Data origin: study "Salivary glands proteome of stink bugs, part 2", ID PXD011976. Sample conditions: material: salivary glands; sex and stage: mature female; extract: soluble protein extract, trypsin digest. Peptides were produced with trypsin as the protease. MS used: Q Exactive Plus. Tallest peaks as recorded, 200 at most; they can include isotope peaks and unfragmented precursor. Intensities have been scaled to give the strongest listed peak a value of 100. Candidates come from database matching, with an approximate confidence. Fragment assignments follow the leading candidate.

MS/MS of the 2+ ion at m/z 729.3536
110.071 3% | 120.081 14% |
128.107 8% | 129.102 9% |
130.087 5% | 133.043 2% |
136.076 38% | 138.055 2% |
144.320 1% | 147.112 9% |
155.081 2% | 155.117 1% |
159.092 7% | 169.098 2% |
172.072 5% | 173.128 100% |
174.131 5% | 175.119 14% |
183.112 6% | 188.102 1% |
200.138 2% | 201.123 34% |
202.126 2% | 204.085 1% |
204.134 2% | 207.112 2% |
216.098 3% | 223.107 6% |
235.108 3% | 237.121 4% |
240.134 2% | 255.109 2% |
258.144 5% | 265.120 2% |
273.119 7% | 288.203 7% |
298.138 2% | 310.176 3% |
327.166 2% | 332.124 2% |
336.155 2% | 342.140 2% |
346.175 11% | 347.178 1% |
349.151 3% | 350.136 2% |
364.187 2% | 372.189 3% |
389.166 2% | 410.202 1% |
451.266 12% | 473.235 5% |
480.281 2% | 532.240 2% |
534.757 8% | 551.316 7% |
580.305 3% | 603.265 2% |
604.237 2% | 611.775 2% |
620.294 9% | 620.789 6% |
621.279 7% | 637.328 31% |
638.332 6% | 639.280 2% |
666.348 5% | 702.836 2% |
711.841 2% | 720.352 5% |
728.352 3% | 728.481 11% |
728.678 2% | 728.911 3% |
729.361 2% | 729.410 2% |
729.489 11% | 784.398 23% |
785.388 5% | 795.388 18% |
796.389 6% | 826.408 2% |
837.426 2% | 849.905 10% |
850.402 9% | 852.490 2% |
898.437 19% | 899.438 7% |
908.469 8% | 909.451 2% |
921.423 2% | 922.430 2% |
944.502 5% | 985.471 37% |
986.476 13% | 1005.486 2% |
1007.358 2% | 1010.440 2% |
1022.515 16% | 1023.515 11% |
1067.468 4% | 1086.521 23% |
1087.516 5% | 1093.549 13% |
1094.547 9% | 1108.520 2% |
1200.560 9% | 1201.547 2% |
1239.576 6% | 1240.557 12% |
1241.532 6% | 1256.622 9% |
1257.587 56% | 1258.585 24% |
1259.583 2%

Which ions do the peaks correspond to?
173.128 a2; 1257.587 y11; 136.076 Y immonium; 985.471 y8; 201.123 b2; 637.328 y5; 1258.585 y11 iso1; 784.398 y6; 1086.521 y9; 898.437 y7; 175.119 y1; 120.081 F immonium; 986.476 y8 iso1; 1240.557 y11-NH3; 451.266 y3; 1200.560 y10; 534.757 y9-H2O^2+; 899.438 y7 iso1; 273.119 internal-GNT; 288.203 y2; 638.332 y5 iso1; 1239.576 y11-H2O; 183.112 b2-H2O; 174.131 a2 iso1; 172.072 internal-GN; 258.144 b3; 473.235 b5; 720.352 prec-H2O^2+; 1087.516 y9 iso1; 372.189 b4; 349.151 internal-SNF; 216.098 internal-NT; 580.305 y4; 1259.583 y11 iso2; 332.124 internal-GEY-H2O; 202.126 b2 iso1; 255.109 internal-GNT-H2O; 350.136 internal-GEY; 240.134 b3-H2O; 188.102 internal-NT-CO

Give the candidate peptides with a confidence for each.
SIGNTSNFGEYIR
Probability correct: 99%

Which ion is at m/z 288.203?
m/z 288.203 is assigned as y2, that is, the last 2 residues (IR), charge 1+.

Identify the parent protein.
E1 ubiquitin-activating enzyme (NEZAVI_LOCUS12455, A0A9P0MUI2), residues 276 to 288.